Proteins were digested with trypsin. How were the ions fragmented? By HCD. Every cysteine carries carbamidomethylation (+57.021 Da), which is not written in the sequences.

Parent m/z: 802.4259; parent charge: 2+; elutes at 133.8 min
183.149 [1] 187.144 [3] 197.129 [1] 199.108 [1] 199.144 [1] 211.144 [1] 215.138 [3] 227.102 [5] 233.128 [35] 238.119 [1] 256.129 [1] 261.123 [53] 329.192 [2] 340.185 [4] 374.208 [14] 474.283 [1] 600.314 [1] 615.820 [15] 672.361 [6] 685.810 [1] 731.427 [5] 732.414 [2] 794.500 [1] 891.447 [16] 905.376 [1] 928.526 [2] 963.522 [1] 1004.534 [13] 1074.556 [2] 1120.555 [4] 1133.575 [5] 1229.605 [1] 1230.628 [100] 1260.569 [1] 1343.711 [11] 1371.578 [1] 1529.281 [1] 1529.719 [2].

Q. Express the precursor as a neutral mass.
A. It comes to 1602.837 Da, via (m/z − 1.00728) × 2.

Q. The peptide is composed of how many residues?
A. The peptide is 13 residues long.

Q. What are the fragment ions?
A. y(3) at 474.283, y(6) at 731.427, y(7) at 891.447, y(8) at 1004.534, y(9) at 1133.575, y(10) at 1230.628, y(10)²⁺ at 615.820, y(11) at 1343.711, y(11)²⁺ at 672.361, b(2) at 261.123, b(3) at 374.208, a(2) at 233.128, internal LP-CO at 183.149, internal PQ[Deamidated]-CO at 199.108, internal LP at 211.144, internal PQ[Deamidated] at 227.102, internal LPQ[Deamidated] at 340.185

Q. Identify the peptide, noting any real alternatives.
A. PYLPQ[Deamidated]ICGTVLWR, confident, 99%

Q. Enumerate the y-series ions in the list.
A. y3, y6, y7, y8, y9, y10 and y11.

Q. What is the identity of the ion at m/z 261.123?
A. The peak at m/z 261.123 is b(2): the first 2 residues (PY), charge 1+.